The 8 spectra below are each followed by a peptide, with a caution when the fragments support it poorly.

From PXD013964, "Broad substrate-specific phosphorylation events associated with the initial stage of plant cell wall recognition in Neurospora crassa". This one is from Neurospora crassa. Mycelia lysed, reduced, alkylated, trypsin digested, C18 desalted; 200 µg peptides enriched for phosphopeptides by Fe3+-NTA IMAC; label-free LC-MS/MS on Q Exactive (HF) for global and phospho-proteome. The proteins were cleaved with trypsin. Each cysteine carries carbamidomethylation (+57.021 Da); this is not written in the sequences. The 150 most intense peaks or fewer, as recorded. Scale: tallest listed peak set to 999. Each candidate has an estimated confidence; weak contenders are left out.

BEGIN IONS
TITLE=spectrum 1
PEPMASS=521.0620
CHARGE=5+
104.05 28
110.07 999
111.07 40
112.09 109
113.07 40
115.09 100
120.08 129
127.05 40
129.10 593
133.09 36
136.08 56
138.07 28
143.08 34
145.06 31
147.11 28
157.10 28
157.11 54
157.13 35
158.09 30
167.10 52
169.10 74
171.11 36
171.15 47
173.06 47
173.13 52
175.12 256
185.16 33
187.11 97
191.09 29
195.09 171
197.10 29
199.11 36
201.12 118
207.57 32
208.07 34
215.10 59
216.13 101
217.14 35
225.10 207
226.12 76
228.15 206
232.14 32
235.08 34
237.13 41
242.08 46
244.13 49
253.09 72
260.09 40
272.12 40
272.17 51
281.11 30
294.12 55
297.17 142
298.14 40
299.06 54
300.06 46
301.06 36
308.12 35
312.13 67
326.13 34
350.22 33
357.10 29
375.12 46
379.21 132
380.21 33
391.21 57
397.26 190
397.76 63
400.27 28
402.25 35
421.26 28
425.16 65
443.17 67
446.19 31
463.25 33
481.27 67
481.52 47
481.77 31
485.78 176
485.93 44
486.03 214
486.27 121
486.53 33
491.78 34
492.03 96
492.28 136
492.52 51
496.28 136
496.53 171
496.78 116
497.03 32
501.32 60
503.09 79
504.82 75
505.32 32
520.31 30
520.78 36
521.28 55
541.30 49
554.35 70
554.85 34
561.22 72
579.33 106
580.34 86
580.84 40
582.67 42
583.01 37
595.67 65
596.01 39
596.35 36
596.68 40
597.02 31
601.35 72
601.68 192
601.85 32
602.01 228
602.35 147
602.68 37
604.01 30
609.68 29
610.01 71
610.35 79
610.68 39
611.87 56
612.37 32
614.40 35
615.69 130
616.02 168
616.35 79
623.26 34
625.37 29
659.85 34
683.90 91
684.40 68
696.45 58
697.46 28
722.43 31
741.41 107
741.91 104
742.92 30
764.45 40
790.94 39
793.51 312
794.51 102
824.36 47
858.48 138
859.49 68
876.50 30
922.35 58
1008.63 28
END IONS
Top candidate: RAS(+79.97)PSGNDGVVDGSDVSKPPAKKPR
Confidence: confident
Theoretical neutral mass: 2600.2708 Da | Error: +1.1 ppm | Species: Neurospora crassa | Order not fixed by the main ion series: R1-A2, S3-G9, G13-S14, S17-K18, P20-K22
What each peak is:
175.12 → y1
272.17 → y2
400.27 → y3
696.45 → y6
793.51 → y7
397.26 → y7^2+
1008.63 → y9
504.82 → y9^2+
554.35 → y10^2+
611.87 → y11^2+
683.90 → y13^2+
741.41 → y14^2+
790.94 → y15^2+
228.15 → b2
922.35 → b9
157.11 → y1-H2O
158.09 → y1-NH3
297.17 → b3-H3PO4
561.22 → b5-H2O
281.11 → b5-H2O^2+
242.08 → int DGS-H2O
260.09 → int DGS
272.12 → int DGV
375.12 → int DGSD
112.09 → Imm-R-NH3
397.76 → y7^2+ isotope
505.32 → y9^2+ isotope
554.85 → y10^2+ isotope
612.37 → y11^2+ isotope
684.40 → y13^2+ isotope
697.46 → y6 isotope
741.91 → y14^2+ isotope
794.51 → y7 isotope

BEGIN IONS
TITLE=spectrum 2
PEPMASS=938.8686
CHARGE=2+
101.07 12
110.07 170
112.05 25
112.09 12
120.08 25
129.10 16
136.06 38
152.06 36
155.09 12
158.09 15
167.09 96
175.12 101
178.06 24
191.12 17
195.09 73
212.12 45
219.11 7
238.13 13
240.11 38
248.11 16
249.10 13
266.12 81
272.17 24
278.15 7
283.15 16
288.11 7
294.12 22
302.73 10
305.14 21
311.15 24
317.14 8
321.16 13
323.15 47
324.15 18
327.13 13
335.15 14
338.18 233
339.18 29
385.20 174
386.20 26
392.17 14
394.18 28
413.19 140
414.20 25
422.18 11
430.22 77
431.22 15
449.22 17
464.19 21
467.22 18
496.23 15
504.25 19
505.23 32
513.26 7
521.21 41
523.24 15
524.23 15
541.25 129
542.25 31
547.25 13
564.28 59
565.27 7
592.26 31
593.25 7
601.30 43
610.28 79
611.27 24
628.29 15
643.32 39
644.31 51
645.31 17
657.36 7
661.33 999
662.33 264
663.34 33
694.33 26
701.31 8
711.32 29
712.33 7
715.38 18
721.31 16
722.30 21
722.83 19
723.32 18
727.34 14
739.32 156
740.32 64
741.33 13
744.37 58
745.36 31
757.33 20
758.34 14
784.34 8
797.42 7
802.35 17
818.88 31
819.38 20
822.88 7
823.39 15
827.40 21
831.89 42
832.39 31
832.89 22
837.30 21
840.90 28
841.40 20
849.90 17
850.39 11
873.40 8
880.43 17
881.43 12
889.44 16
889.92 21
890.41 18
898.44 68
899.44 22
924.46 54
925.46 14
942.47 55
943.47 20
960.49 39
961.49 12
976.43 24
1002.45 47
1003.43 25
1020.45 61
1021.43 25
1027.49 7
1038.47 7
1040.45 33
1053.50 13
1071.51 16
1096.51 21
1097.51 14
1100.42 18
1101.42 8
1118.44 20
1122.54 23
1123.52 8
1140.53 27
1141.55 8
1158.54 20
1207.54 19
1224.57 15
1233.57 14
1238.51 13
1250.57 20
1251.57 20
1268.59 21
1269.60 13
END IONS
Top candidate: FAGHQS(+79.97)EPTT(+79.97)PPEYR
Confidence: probable
Theoretical neutral mass: 1875.7230 Da | Error: -0.2 ppm | Species: Neurospora crassa | Order not fixed by the main ion series: F1-A2, G3-H4, S6-E7, P8-T10
What each peak is:
175.12 → y1
338.18 → y2
467.22 → y3
564.28 → y4
661.33 → y5
1040.45 → y8
219.11 → b2
413.19 → b4
541.25 → b5
837.30 → b7
158.09 → y1-NH3
321.16 → y2-NH3
449.22 → y3-H2O
547.25 → y4-NH3
643.32 → y5-H2O
644.31 → y5-NH3
744.37 → y6-H3PO4
942.47 → y8-H3PO4
1071.51 → y9-H3PO4
1238.51 → y10-H3PO4
523.24 → b5-H2O
610.28 → b6-H3PO4
739.32 → b7-H3PO4
1118.44 → b10-H3PO4
191.12 → a2
385.20 → a4
513.26 → a5
167.09 → int GH-CO
195.09 → int GH
238.13 → int HQ-CO
266.12 → int HQ
323.15 → int GHQ
324.15 → int PPE
394.18 → int AGHQ
101.07 → Imm-Q
110.07 → Imm-H
112.09 → Imm-R-NH3
120.08 → Imm-F
339.18 → y2 isotope
386.20 → a4 isotope
414.20 → b4 isotope
542.25 → b5 isotope
611.27 → b6-H3PO4 isotope
645.31 → y5-NH3 isotope
662.33 → y5 isotope
663.34 → y5 2nd isotope
740.32 → b7-H3PO4 isotope
943.47 → y8-H3PO4 isotope

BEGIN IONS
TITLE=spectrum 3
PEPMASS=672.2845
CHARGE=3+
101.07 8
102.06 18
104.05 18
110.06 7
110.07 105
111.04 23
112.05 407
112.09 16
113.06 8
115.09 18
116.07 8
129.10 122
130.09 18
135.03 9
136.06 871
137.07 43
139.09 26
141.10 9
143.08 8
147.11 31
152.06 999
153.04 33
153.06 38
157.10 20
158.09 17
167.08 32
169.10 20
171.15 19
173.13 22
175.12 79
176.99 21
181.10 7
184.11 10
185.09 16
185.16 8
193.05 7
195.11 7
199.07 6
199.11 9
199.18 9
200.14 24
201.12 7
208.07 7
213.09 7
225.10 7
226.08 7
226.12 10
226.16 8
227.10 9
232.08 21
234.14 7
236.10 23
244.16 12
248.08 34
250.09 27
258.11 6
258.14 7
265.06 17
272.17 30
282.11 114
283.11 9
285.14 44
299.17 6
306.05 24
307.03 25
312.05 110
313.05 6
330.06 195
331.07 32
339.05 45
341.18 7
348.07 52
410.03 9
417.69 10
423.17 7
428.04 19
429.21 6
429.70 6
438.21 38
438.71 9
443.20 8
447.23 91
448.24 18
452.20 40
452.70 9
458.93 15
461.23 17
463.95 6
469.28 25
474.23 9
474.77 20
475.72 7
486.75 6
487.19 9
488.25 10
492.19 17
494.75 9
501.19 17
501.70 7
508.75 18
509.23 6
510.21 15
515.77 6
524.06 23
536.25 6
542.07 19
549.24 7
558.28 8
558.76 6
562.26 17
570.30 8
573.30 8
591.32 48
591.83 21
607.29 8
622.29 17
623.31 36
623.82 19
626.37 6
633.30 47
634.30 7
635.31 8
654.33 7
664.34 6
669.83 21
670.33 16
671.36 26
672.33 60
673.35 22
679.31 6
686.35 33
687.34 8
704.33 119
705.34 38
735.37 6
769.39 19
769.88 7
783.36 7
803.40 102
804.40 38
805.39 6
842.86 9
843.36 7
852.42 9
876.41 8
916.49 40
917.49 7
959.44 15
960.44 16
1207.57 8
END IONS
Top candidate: S(+79.97)PDAKS(+79.97)ESHLVAADGQSR
Confidence: possible
Other candidates: S(+79.97)PDAKSES(+79.97)HLVAADGQSR, possible
These differ only in where the modification sits.
Species: Neurospora crassa
What each peak is (best match):
175.12 → y1
447.23 → y4
562.26 → y5
633.30 → y6
704.33 → y7
803.40 → y8
916.49 → y9
635.31 → y12^2+
265.06 → b2
158.09 → y1-NH3
669.83 → y13-H3PO4^2+
769.39 → y15-H3PO4^2+
167.08 → b2-H3PO4
282.11 → b3-H3PO4
501.19 → b9-H3PO4^2+
101.07 → Imm-Q
102.06 → Imm-E
110.07 → Imm-H
112.09 → Imm-R-NH3
283.11 → b3-H3PO4 isotope
448.24 → y4 isotope
501.70 → b9-H3PO4^2+ isotope
634.30 → y6 isotope
670.33 → y13-H3PO4^2+ isotope
705.34 → y7 isotope
804.40 → y8 isotope
917.49 → y9 isotope

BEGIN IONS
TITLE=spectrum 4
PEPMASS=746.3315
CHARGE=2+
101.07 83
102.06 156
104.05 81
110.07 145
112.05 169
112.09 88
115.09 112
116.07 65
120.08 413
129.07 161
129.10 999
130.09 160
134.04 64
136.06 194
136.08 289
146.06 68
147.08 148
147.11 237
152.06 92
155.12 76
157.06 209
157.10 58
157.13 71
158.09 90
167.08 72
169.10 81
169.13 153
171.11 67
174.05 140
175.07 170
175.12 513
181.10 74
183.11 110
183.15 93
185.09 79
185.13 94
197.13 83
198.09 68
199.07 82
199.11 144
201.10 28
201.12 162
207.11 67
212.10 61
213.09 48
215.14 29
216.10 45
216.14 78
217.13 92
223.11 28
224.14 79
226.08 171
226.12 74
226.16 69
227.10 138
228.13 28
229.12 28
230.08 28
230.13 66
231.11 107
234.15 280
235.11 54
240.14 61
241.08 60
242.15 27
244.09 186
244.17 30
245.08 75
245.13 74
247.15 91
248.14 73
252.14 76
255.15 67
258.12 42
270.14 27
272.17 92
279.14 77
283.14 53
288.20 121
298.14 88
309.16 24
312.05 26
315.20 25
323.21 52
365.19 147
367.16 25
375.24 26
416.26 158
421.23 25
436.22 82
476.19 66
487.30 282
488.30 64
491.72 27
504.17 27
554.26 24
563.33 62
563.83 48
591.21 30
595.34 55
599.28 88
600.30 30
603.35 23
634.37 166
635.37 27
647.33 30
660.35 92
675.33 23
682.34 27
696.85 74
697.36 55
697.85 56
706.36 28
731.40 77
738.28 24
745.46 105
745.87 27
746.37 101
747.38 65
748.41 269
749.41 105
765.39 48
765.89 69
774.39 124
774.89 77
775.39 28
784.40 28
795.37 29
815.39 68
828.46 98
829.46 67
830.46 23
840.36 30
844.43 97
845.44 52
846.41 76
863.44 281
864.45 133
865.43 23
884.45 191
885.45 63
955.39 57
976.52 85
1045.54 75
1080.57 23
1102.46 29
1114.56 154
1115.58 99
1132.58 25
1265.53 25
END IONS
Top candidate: SSSSS(+79.97)LDNFAQIR
Confidence: likely
Other candidates: SSS(+79.97)SSLDNFAQIR, unlikely; SSSS(+79.97)SLDNFAQIR, unlikely
These differ only in where the modification sits.
Species: Neurospora crassa
What each peak is (best match):
175.12 → y1
288.20 → y2
416.26 → y3
487.30 → y4
634.37 → y5
748.41 → y6
863.44 → y7
976.52 → y8
175.07 → b2
158.09 → y1-NH3
731.40 → y6-NH3
846.41 → y7-NH3
1045.54 → y9-H3PO4
1132.58 → y10-H3PO4
157.06 → b2-H2O
244.09 → b3-H2O
147.08 → a2
101.07 → Imm-Q
112.09 → Imm-R-NH3
120.08 → Imm-F
488.30 → y4 isotope
635.37 → y5 isotope
749.41 → y6 isotope
864.45 → y7 isotope

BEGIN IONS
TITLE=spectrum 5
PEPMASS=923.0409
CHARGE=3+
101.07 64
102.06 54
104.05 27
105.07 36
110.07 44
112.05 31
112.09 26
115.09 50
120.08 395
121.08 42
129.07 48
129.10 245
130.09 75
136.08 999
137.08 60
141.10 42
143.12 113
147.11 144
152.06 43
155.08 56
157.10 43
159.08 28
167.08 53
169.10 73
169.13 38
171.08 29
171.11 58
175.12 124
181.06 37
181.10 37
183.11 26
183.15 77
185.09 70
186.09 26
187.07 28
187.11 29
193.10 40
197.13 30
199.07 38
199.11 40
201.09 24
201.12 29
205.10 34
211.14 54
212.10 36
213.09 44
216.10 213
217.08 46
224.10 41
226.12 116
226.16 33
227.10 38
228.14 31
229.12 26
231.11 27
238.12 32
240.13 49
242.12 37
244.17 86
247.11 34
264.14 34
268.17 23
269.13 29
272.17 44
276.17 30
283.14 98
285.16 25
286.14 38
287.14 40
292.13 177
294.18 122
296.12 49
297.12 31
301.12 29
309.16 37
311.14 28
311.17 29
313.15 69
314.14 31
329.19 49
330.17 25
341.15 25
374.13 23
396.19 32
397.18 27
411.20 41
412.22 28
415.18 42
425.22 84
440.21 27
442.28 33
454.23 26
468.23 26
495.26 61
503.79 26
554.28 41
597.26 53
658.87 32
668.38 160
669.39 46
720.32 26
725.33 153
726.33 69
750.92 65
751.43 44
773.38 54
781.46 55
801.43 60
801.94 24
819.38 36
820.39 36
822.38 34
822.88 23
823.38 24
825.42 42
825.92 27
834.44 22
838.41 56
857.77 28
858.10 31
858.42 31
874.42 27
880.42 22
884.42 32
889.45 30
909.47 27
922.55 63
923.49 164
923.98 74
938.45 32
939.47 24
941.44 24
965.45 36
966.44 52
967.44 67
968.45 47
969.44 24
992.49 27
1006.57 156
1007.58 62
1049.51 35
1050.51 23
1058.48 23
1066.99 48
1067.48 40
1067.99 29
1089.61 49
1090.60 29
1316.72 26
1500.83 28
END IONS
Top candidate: AGYFGSNDVDARS(+79.97)EAGT(+79.97)AIGAGDMFK
Confidence: possible
Other candidates: AGYFGS(+79.97)NDVDARSEAGT(+79.97)AIGAGDMFK, unlikely; AGYFGS(+79.97)NDVDARS(+79.97)EAGTAIGAGDMFK, unlikely
These differ only in where the modification sits.
Species: Neurospora crassa
What each peak is (best match):
147.11 → y1
294.18 → y2
425.22 → y3
725.33 → y7
838.41 → y8
129.07 → b2
292.13 → b3
129.10 → y1-H2O
130.09 → y1-NH3
276.17 → y2-H2O
992.49 → y10-H3PO4
1049.51 → y11-H3PO4
101.07 → a2
264.14 → a3
186.09 → int GAG
286.14 → int VDA
301.12 → int GAGD
374.13 → int GSND
102.06 → Imm-E
104.05 → Imm-M
112.09 → Imm-R-NH3
120.08 → Imm-F
136.08 → Imm-Y
121.08 → Imm-F isotope
137.08 → Imm-Y isotope
726.33 → y7 isotope
1050.51 → y11-H3PO4 isotope

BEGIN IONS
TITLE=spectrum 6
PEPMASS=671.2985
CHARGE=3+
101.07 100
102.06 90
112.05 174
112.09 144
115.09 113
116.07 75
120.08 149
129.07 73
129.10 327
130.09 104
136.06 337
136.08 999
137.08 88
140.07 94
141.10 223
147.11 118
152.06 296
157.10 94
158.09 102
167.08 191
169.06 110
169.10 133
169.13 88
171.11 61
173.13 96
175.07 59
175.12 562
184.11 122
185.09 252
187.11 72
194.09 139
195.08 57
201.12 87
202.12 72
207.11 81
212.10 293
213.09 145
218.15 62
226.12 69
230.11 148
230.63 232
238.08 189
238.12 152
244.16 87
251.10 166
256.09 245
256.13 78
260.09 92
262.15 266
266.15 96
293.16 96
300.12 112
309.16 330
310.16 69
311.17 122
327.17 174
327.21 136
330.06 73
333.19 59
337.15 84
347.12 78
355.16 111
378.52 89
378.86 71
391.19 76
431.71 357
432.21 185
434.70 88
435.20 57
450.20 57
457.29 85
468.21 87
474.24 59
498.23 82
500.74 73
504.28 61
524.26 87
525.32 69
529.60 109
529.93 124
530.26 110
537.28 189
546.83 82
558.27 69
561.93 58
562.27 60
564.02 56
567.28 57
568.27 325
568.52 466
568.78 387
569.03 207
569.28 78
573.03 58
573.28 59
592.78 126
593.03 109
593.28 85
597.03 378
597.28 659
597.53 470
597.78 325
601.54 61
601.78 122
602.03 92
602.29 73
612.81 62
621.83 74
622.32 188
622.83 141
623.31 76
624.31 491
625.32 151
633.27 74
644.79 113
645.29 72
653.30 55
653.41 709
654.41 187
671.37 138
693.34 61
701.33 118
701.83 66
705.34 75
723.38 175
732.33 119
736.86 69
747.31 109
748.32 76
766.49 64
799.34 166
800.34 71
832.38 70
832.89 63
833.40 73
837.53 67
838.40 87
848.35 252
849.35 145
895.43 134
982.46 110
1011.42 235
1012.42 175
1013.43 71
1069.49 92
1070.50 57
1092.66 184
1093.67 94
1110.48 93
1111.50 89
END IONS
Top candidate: YAKS(+79.97)NDALSSGDVSGFSAR
Confidence: probable
Other candidates: YAKSNDALS(+79.97)SGDVSGFSAR, unlikely
These differ only in where the modification sits.
Theoretical neutral mass: 2010.8684 Da | Error: +2.6 ppm | Species: Neurospora crassa | Order not fixed by the main ion series: Y1-L8, G11-D12, G15-F16, S17-A18
What each peak is (best match):
175.12 → y1
333.19 → y3
537.28 → y5
624.31 → y6
723.38 → y7
895.43 → y9
982.46 → y10
1069.49 → y11
158.09 → y1-NH3
732.33 → b7-H3PO4
207.11 → a2
112.09 → Imm-R-NH3
120.08 → Imm-F
136.08 → Imm-Y
137.08 → Imm-Y isotope
625.32 → y6 isotope
1070.50 → y11 isotope

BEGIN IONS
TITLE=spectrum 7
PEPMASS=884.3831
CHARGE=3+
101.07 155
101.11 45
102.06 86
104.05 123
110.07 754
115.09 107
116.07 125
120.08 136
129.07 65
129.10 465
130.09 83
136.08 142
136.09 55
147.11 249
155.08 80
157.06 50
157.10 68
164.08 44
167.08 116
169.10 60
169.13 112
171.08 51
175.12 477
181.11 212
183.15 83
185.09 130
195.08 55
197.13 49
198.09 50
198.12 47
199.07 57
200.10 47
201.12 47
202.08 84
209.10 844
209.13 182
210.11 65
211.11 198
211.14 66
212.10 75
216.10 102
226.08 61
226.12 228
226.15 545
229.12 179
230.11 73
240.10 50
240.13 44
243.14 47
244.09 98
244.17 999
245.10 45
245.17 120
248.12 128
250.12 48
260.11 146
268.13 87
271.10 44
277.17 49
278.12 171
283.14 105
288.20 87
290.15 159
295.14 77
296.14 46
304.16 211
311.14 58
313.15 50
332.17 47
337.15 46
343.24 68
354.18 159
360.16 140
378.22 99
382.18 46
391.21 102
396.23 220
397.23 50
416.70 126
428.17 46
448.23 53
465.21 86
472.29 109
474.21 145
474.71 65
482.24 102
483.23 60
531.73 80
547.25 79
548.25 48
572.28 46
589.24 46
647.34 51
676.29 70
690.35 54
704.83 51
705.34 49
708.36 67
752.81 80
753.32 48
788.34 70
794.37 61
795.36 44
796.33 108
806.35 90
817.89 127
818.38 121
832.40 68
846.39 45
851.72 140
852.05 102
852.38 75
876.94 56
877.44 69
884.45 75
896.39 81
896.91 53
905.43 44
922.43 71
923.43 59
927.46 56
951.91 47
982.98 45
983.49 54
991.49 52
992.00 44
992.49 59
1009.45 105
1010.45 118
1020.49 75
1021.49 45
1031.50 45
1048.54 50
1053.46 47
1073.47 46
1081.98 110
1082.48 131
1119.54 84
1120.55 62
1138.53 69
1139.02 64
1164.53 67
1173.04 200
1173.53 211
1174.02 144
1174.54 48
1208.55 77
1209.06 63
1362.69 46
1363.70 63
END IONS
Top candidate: HAS(+79.97)IGSVQSISPTEDDDRENEER
Confidence: probable
Other candidates: HASIGS(+79.97)VQSISPTEDDDRENEER, unlikely
These differ only in where the modification sits.
Theoretical neutral mass: 2650.1144 Da | Error: +4.9 ppm | Species: Neurospora crassa | Order not fixed by the main ion series: H1-A2, S6-Q8, S9-I10, P12-E14, N20-E21
What each peak is (best match):
175.12 → y1
304.16 → y2
547.25 → y4
676.29 → y5
832.40 → y6
416.70 → y6^2+
474.21 → y7^2+
531.73 → y8^2+
589.24 → y9^2+
752.81 → y12^2+
796.33 → y13^2+
896.39 → y15^2+
1053.46 → y18^2+
1081.98 → y19^2+
1138.53 → y20^2+
209.10 → b2
465.21 → y7-H2O^2+
951.91 → y16-NH3^2+
1073.47 → y19-NH3^2+
1173.04 → y21-H3PO4^2+
1208.55 → y22-H3PO4^2+
278.12 → b3-H3PO4
391.21 → b4-H3PO4
448.23 → b5-H3PO4
181.11 → a2
851.72 → p-H3PO4^3+
101.07 → Imm-Q
102.06 → Imm-E
110.07 → Imm-H
210.11 → b2 isotope
474.71 → y7^2+ isotope
548.25 → y4 isotope
753.32 → y12^2+ isotope
852.05 → p-H3PO4^3+ isotope
1082.48 → y19^2+ isotope
1139.02 → y20^2+ isotope
1209.06 → y22-H3PO4^2+ isotope

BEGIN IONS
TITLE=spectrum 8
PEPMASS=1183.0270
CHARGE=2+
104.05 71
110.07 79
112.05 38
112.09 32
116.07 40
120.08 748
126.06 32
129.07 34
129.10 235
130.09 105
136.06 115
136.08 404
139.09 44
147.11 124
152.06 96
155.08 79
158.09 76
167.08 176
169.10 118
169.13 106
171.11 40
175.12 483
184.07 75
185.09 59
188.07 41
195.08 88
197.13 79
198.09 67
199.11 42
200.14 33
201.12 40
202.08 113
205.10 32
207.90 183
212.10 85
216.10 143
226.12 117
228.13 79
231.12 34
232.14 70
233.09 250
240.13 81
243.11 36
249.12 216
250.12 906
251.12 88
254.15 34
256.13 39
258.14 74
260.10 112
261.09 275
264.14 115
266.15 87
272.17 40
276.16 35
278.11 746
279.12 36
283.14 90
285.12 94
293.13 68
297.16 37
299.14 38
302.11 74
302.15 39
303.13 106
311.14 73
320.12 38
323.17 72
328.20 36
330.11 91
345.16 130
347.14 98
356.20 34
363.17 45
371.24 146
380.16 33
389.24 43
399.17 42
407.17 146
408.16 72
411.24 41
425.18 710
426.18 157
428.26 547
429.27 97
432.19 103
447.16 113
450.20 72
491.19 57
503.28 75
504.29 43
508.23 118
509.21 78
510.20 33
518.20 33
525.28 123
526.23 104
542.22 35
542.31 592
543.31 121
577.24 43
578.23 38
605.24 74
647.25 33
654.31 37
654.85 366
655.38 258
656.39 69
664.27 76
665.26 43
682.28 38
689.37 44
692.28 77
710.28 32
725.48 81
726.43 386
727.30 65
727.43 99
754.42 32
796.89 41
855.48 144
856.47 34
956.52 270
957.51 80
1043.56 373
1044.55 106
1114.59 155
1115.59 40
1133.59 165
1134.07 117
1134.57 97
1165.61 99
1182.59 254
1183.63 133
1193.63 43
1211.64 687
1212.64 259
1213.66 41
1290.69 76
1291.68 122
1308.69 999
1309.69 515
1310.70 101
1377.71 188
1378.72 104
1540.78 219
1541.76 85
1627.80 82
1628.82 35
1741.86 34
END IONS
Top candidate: NYFTNSYS(+79.97)PPASTEAINGPVR
Confidence: confident
Theoretical neutral mass: 2364.0424 Da | Error: -1.2 ppm | Species: Neurospora crassa | Order not fixed by the main ion series: N1-Y2, N5-S6, Y7-S8, T13-E14, P19-V20
What each peak is:
175.12 → y1
371.24 → y3
428.26 → y4
542.31 → y5
655.38 → y6
726.43 → y7
956.52 → y9
1043.56 → y10
1114.59 → y11
1211.64 → y12
1308.69 → y13
654.85 → y13^2+
278.11 → b2
425.18 → b3
526.23 → b4
727.30 → b6
158.09 → y1-NH3
411.24 → y4-NH3
525.28 → y5-NH3
1193.63 → y12-H2O
1290.69 → y13-H2O
1291.68 → y13-NH3
1377.71 → y14-H3PO4
689.37 → y14-H3PO4^2+
1540.78 → y15-H3PO4
1627.80 → y16-H3PO4
1741.86 → y17-H3PO4
260.10 → b2-H2O
261.09 → b2-NH3
407.17 → b3-H2O
408.16 → b3-NH3
508.23 → b4-H2O
509.21 → b4-NH3
710.28 → b6-NH3
250.12 → a2
155.08 → int GP
169.10 → int PA
169.13 → int PV-CO
184.07 → int NS-H2O
197.13 → int PV
198.09 → int TN-H2O
200.14 → int IN-CO
202.08 → int NS
216.10 → int TN
228.13 → int IN
231.12 → int FT-H2O
249.12 → int FT
254.15 → int GPV
256.13 → int PAS
266.15 → int PPA
283.14 → int YF-CO
285.12 → int TNS-H2O
303.13 → int TNS
311.14 → int YF
345.16 → int FTN-H2O
356.20 → int AING
363.17 → int FTN
450.20 → int FTNS
112.09 → Imm-R-NH3
120.08 → Imm-F
136.08 → Imm-Y
251.12 → a2 isotope
279.12 → b2 isotope
426.18 → b3 isotope
429.27 → y4 isotope
543.31 → y5 isotope
727.43 → y7 isotope
1044.55 → y10 isotope
1115.59 → y11 isotope
1212.64 → y12 isotope
1309.69 → y13 isotope
1310.70 → y13 2nd isotope
1378.72 → y14-H3PO4 isotope
1628.82 → y16-H3PO4 isotope